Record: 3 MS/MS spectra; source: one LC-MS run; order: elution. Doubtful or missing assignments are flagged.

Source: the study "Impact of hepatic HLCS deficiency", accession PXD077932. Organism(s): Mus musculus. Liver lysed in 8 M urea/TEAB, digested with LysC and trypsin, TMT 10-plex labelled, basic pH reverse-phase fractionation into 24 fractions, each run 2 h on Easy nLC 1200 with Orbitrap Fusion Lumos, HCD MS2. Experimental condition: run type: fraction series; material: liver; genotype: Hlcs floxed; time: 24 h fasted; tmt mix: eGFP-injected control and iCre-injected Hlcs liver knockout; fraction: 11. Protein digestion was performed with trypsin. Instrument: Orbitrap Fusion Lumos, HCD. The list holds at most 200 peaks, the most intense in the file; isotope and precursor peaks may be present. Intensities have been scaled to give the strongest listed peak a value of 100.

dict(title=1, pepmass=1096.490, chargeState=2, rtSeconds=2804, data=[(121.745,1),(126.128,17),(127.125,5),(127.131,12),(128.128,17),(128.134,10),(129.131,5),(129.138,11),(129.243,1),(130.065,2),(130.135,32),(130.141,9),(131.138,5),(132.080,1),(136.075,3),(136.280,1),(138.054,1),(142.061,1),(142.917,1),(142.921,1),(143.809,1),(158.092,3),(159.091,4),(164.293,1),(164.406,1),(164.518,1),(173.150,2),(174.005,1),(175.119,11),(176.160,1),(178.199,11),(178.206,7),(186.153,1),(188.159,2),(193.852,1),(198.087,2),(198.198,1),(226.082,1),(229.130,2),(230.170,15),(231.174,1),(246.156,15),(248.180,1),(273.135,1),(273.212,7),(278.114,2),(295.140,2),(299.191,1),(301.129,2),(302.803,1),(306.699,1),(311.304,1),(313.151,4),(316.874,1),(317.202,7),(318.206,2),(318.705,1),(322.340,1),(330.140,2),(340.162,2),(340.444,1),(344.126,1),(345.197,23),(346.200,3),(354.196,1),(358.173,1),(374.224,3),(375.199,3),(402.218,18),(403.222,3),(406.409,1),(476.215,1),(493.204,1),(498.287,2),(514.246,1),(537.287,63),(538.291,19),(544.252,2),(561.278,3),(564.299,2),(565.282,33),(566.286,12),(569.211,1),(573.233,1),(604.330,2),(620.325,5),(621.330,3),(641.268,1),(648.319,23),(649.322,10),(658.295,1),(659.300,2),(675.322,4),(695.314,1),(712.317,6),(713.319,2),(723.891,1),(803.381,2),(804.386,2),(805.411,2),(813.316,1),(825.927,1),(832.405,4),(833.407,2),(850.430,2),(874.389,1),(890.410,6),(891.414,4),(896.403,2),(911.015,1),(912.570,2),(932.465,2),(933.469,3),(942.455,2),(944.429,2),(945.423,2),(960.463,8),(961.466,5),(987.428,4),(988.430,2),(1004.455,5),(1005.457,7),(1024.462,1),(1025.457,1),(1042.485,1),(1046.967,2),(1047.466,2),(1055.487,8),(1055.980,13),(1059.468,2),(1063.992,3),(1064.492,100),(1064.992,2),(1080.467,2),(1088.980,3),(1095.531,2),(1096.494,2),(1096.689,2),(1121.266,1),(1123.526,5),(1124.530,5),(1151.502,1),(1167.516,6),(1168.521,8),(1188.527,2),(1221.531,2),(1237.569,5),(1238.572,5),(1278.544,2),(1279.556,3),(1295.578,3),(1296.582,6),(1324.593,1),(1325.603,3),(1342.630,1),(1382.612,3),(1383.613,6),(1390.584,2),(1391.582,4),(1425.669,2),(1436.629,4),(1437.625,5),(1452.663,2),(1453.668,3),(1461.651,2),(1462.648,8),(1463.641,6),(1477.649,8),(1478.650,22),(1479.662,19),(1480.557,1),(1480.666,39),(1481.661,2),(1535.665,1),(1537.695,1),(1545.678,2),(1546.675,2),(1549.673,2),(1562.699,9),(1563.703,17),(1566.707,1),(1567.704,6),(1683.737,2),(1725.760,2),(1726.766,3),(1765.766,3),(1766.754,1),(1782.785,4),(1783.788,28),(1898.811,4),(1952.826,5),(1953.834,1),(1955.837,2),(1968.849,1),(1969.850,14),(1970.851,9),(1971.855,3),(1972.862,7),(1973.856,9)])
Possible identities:
- [+229.1629]-DGYM[+15.9949]PSQYNSQNWEAR via the M+1 peak | 0.99
Explained peaks:
reporter: 126.128
reporter: 127.125
reporter: 127.131
reporter: 128.128
reporter: 128.134
reporter: 129.131
reporter: 129.138
reporter: 130.135
reporter: 130.141
reporter: 131.138
immonium Y: 136.075
y1-NH3: 158.092
immonium W: 159.091
y1: 175.119
y2-NH3: 229.130
tag ion: 230.170
tag ion isotope: 231.174
y2: 246.156
internal PSQ-H2O: 295.140
internal PSQ: 313.151
a1: 317.202
a1 isotope: 318.206
internal NSQ: 330.140
b1: 345.197
b1 isotope: 346.200
y3-NH3: 358.173
a2: 374.224
y3: 375.199
b2: 402.218
b2 isotope: 403.222
internal PSQY: 476.215
internal SQYN: 493.204
a3: 537.287
a3 isotope: 538.291
y4-NH3: 544.252
y4: 561.278
b3: 565.282
b3 isotope: 566.286
b4-CH4SO: 648.319
b4-CH4SO isotope: 649.322
y5-NH3: 658.295
y5-NH3 isotope: 659.300
y5: 675.322
b4: 712.317
b4 isotope: 713.319
y6: 803.381
y6 isotope: 804.386
b6-CH4SO: 832.405
b6-CH4SO isotope: 833.407
y7: 890.410
y7 isotope: 891.414
b6: 896.403
b7-CH4SO: 960.463
b7-CH4SO isotope: 961.466
y8-NH3: 987.428
y8-NH3 isotope: 988.430
y8: 1004.455
y8 isotope: 1005.457
b7: 1024.462
b7 isotope: 1025.457
p-CH4SO^2: 1063.992
p-CH4SO^2 isotope: 1064.492
p-CH4SO^2 2nd isotope: 1064.992
b8-CH4SO: 1123.526
b8-CH4SO isotope: 1124.530
y9: 1167.516
y9 isotope: 1168.521
b9-CH4SO: 1237.569
b9-CH4SO isotope: 1238.572
y10-NH3: 1278.544
y10-NH3 isotope: 1279.556
y10: 1295.578
y10 isotope: 1296.582
b10-CH4SO: 1324.593
b10-CH4SO isotope: 1325.603
y11: 1382.612
y11 isotope: 1383.613
b11-CH4SO: 1452.663
b11-CH4SO isotope: 1453.668
y12-H2O: 1461.651
y12-H2O isotope: 1462.648
y12-H2O 2nd isotope: 1463.641
y13-CH4SO: 1562.699
y13-CH4SO isotope: 1563.703
b12-CH4SO: 1566.707
b12-CH4SO isotope: 1567.704
y14-CH4SO: 1725.760
y14-CH4SO isotope: 1726.766
y15-CH4SO: 1782.785
y15-CH4SO isotope: 1783.788

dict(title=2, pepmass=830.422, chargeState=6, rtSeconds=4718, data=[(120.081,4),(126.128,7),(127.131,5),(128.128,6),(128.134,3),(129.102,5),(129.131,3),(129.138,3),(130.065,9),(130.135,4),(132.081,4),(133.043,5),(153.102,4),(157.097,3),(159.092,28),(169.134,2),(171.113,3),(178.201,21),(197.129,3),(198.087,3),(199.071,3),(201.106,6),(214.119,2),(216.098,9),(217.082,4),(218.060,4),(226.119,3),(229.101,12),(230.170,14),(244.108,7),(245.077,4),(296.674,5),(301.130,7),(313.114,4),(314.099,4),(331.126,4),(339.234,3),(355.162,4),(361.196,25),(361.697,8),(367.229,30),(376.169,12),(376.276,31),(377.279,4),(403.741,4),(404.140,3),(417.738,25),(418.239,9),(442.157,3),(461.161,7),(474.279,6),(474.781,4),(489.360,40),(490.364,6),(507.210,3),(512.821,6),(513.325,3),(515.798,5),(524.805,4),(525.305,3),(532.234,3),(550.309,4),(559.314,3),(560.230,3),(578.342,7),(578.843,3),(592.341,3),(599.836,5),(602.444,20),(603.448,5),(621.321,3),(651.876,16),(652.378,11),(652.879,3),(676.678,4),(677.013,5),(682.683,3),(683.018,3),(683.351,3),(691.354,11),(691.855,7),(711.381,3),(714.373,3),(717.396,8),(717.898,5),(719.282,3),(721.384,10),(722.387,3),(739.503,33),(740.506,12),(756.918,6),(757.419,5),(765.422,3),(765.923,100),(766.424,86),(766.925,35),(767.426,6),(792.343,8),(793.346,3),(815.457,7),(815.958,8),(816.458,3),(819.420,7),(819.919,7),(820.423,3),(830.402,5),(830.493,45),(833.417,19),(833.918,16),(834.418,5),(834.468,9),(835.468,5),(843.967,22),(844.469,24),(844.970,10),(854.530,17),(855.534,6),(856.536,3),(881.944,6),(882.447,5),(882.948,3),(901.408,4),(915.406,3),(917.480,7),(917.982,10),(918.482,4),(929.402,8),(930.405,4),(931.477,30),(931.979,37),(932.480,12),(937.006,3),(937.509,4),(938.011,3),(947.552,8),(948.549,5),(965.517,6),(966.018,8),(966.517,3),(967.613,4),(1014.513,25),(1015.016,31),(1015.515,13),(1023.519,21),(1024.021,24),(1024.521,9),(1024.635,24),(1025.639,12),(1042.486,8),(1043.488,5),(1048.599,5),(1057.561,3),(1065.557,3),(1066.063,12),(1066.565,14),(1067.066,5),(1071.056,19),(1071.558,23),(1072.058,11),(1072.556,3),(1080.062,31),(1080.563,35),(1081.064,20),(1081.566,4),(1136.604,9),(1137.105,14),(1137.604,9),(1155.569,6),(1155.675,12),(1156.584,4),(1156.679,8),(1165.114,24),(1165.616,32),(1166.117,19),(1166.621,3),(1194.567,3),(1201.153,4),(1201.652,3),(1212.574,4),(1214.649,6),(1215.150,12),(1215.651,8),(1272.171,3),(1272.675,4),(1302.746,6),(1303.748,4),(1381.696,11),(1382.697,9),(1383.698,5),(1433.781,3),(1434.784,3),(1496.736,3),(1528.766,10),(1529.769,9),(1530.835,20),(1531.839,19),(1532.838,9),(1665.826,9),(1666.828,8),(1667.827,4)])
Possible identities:
- [+229.1629]-HPQELLTSMDFHPVPSIIGVNTDEC[+57.0215]GWGVPMFMGLDHIIK[+229.1629] via the M+1 peak | 0.75
- [+229.1629]-HPQELLTSMDFHPVPSIIGVN[+0.9840]TDEC[+57.0215]GWGVPMFMGLDHIIK[+229.1629] | 0.20
Either deamidation, or the instrument picked a heavier isotope.
Explained peaks for the leading candidate:
immonium F: 120.081
reporter: 126.128
reporter: 127.131
reporter: 128.128
reporter: 128.134
internal GV-CO: 129.102
reporter: 129.131
reporter: 129.138
reporter: 130.135
immonium C(cam): 133.043
internal GV: 157.097
immonium W: 159.092
internal PV-CO: 169.134
internal IG: 171.113
internal PV: 197.129
internal NT-H2O: 198.087
internal TD-H2O: 199.071
internal PM-CO: 201.106
internal VN: 214.119
internal NT: 216.098
internal TD: 217.082
internal C[+57.0215]G: 218.060
internal PQ: 226.119
internal PM: 229.101
tag ion: 230.170
internal GW: 244.108
internal DE: 245.077
b3^2: 296.674
internal GWG: 301.130
internal NTD-H2O: 313.114
internal NTD: 331.126
a1: 339.234
internal PQE: 355.162
b4^2: 361.196
b4^2 isotope: 361.697
b1: 367.229
internal PMF: 376.169
y1: 376.276
y1 isotope: 377.279
internal C[+57.0215]GW: 404.140
b5^2: 417.738
b5^2 isotope: 418.239
internal C[+57.0215]GWG: 461.161
b6^2: 474.279
b6^2 isotope: 474.781
y2: 489.360
y2 isotope: 490.364
internal PMFM: 507.210
y7^2: 512.821
y7^2 isotope: 513.325
b7-H2O^2: 515.798
b7^2: 524.805
b7^2 isotope: 525.305
b8-H2O^2: 559.314
y8^2: 578.342
y8^2 isotope: 578.843
b3: 592.341
y3: 602.444
y3 isotope: 603.448
b14^3: 621.321
y9^2: 651.876
y9^2 isotope: 652.378
y9^2 2nd isotope: 652.879
b16^3: 682.683
b16^3 isotope: 683.018
b16^3 2nd isotope: 683.351
b10^2: 691.354
b10^2 isotope: 691.855
y10^2: 717.396
y10^2 isotope: 717.898
b4: 721.384
b4 isotope: 722.387
y4: 739.503
y4 isotope: 740.506
y11-H2O^2: 756.918
y11-H2O^2 isotope: 757.419
y11^2: 765.923
y11^2 isotope: 766.424
y11^2 2nd isotope: 766.925
y11^2 3rd isotope: 767.426
y12^2: 815.457
y12^2 isotope: 815.958
y12^2 2nd isotope: 816.458
b12^2: 833.417
b12^2 isotope: 833.918
b12^2 2nd isotope: 834.418
b5: 834.468
b5 isotope: 835.468
y13^2: 843.967
y13^2 isotope: 844.469
y13^2 2nd isotope: 844.970
y5: 854.530
y5 isotope: 855.534
y5 2nd isotope: 856.536
b13^2: 881.944
b13^2 isotope: 882.447
b13^2 2nd isotope: 882.948
b14^2: 931.477
b14^2 isotope: 931.979
b14^2 2nd isotope: 932.480
y14^2: 937.006
y14^2 isotope: 937.509
y14^2 2nd isotope: 938.011
b6: 947.552
b6 isotope: 948.549
y15^2: 965.517
y15^2 isotope: 966.018
y15^2 2nd isotope: 966.517
y6: 967.613
b16-H2O^2: 1014.513
b16-H2O^2 isotope: 1015.016
b16-H2O^2 2nd isotope: 1015.515
b16^2: 1023.519
b16^2 isotope: 1024.021
b16^2 2nd isotope: 1024.521
y7: 1024.635
y7 isotope: 1025.639
b7: 1048.599
b17-H2O^2: 1071.056
b17-H2O^2 isotope: 1071.558
b17-H2O^2 2nd isotope: 1072.058
b17-H2O^2 3rd isotope: 1072.556
b17^2: 1080.062
b17^2 isotope: 1080.563
b17^2 2nd isotope: 1081.064
b17^2 3rd isotope: 1081.566
b18^2: 1136.604
b18^2 isotope: 1137.105
b18^2 2nd isotope: 1137.604
y8: 1155.675
y8 isotope: 1156.679
b19^2: 1165.114
b19^2 isotope: 1165.616
b19^2 2nd isotope: 1166.117
b19^2 3rd isotope: 1166.621
b20^2: 1214.649
b20^2 isotope: 1215.150
b20^2 2nd isotope: 1215.651
y9: 1302.746
y9 isotope: 1303.748
b10: 1381.696
b10 isotope: 1382.697
b10 2nd isotope: 1383.698
y10: 1433.781
y10 isotope: 1434.784
b11: 1528.766
b11 isotope: 1529.769
y11: 1530.835
y11 isotope: 1531.839
y11 2nd isotope: 1532.838
b12: 1665.826
b12 isotope: 1666.828
b12 2nd isotope: 1667.827

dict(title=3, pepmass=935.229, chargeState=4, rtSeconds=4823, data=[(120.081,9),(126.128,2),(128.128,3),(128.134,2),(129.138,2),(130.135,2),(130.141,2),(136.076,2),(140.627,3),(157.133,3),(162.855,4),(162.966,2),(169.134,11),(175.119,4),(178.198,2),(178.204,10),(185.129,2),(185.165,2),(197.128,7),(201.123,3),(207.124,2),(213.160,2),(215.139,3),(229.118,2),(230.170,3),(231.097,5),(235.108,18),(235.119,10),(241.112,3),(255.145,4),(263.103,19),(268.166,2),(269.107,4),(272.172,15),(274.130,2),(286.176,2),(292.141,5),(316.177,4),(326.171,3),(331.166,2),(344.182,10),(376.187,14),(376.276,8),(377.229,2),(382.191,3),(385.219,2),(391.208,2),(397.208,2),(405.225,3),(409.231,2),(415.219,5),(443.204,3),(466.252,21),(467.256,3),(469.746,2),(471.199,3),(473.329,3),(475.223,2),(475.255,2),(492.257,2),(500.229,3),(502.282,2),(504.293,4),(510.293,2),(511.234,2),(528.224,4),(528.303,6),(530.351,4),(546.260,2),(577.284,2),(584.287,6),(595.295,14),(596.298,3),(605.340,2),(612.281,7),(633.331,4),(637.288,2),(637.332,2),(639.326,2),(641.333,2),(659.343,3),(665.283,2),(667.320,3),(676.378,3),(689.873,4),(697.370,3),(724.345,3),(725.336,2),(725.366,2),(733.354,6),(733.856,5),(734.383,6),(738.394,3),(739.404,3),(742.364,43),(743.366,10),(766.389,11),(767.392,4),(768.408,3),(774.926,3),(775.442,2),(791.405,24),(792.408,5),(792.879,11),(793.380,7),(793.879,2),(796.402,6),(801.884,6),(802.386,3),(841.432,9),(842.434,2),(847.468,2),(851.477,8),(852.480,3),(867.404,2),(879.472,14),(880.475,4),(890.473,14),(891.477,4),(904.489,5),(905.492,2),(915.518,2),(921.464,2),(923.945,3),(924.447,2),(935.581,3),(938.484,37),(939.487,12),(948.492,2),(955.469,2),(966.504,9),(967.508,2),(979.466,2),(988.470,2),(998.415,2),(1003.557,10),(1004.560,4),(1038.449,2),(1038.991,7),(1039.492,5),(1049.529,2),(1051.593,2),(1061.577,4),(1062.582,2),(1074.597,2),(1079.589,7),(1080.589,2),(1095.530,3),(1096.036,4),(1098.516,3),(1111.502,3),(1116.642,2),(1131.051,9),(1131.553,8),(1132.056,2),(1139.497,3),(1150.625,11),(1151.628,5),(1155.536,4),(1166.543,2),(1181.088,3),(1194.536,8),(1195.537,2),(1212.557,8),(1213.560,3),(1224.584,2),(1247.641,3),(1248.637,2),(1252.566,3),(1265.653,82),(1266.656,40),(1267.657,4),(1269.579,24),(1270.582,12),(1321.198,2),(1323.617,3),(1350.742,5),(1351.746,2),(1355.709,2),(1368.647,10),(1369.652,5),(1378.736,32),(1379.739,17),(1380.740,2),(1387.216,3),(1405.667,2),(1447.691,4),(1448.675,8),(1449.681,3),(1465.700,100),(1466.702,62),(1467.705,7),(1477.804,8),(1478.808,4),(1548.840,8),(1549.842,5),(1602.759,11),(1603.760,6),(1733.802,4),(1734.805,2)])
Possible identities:
- DFLVGPHISLADLVAITELMHPVGGGC[+57.0215]PVFEGHPR | 0.99
Explained peaks:
immonium F: 120.081
reporter: 126.128
reporter: 128.128
reporter: 128.134
reporter: 129.138
reporter: 130.135
reporter: 130.141
internal LA-CO: 157.133
internal PV-CO: 169.134
y1: 175.119
internal LA: 185.129
internal LV-CO: 185.165
internal PV: 197.128
internal IS: 201.123
internal PH-CO: 207.124
internal LV: 213.160
internal IT: 215.139
internal DL: 229.118
internal TE: 231.097
a2: 235.108
internal PH: 235.119
internal MH-CO: 241.112
y2-NH3: 255.145
b2: 263.103
internal AIT-H2O: 268.166
internal MH: 269.107
y2: 272.172
internal AIT: 286.176
internal GPH: 292.141
internal ITE-H2O: 326.171
internal ITE: 344.182
b3: 376.187
internal LMH: 382.191
internal VGPH: 391.208
internal GPHI: 405.225
y3: 409.231
internal AITE: 415.219
y4: 466.252
y4 isotope: 467.256
y8^2: 469.746
internal FEGH: 471.199
internal TELM: 475.223
b4: 475.255
internal ELMH: 511.234
internal PVGGGC[+57.0215]: 528.224
y5-H2O: 577.284
y5: 595.295
y5 isotope: 596.298
b12^2: 633.331
internal PVFEGH: 667.320
b13^2: 689.873
y6-NH3: 725.336
y14^2: 733.354
y14^2 isotope: 733.856
a7: 738.394
y6: 742.364
y6 isotope: 743.366
b7: 766.389
b7 isotope: 767.392
b15^2: 774.926
y15-H2O^2: 792.879
y15-H2O^2 isotope: 793.380
y15-H2O^2 2nd isotope: 793.879
y15^2: 801.884
y15^2 isotope: 802.386
y7: 841.432
y7 isotope: 842.434
a8: 851.477
a8 isotope: 852.480
y16^2: 867.404
b8: 879.472
b8 isotope: 880.475
y8-NH3: 921.464
y17^2: 923.945
y17^2 isotope: 924.447
y8: 938.484
y8 isotope: 939.487
b9-H2O: 948.492
b9: 966.504
b9 isotope: 967.508
y18-H2O^2: 979.466
y18^2: 988.470
y19^2: 1038.991
y19^2 isotope: 1039.492
a10: 1051.593
b10-H2O: 1061.577
b10-H2O isotope: 1062.582
b10: 1079.589
b10 isotope: 1080.589
y20^2: 1095.530
y20^2 isotope: 1096.036
y9: 1098.516
y21^2: 1131.051
y21^2 isotope: 1131.553
y21^2 2nd isotope: 1132.056
b11: 1150.625
b11 isotope: 1151.628
y10: 1155.536
y11: 1212.557
y11 isotope: 1213.560
b12-H2O: 1247.641
b12-H2O isotope: 1248.637
b12: 1265.653
b12 isotope: 1266.656
b12 2nd isotope: 1267.657
y12: 1269.579
y12 isotope: 1270.582
a13: 1350.742
a13 isotope: 1351.746
y13: 1368.647
y13 isotope: 1369.652
b13: 1378.736
b13 isotope: 1379.739
b13 2nd isotope: 1380.740
y14-H2O: 1447.691
y14-NH3: 1448.675
y14-NH3 isotope: 1449.681
y14: 1465.700
y14 isotope: 1466.702
y14 2nd isotope: 1467.705
b14: 1477.804
b14 isotope: 1478.808
b15: 1548.840
b15 isotope: 1549.842
y15: 1602.759
y15 isotope: 1603.760
y16: 1733.802
y16 isotope: 1734.805